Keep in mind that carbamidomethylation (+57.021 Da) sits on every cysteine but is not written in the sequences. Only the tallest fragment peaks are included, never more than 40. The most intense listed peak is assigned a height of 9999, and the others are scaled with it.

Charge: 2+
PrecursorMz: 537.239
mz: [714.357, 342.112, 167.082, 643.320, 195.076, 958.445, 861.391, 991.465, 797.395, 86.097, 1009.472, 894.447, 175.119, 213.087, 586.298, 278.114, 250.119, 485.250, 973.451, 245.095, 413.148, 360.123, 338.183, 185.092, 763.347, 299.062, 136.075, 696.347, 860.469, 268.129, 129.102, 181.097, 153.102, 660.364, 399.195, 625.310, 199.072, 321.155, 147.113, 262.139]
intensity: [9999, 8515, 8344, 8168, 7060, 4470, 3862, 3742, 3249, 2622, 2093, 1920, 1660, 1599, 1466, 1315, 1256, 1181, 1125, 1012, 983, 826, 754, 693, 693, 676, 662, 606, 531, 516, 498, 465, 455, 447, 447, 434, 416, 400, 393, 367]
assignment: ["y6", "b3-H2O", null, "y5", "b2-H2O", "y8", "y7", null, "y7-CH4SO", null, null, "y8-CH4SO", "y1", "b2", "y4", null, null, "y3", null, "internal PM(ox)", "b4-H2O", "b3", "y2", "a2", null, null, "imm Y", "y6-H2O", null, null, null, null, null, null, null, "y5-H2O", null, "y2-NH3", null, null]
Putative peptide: (fo)-SPM(ox)AGTFYR
Probability: 70%
Alternative assignments: S(fo)PM(ox)AGTFYR (20%)
The peaks do not settle the modification site.
Neutral mass: 1072.463 Da

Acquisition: This one is from Arabidopsis thaliana. Sample conditions: strain: Col-0; material: root; treatment: biotin 150 µM, 1 h; extract: streptavidin pull-down of biotinylated proteins. For digestion, trypsin was used. What were the spectra measured on? Q Exactive HF. The software merged each recognised isotope cluster into one peak at charge 1.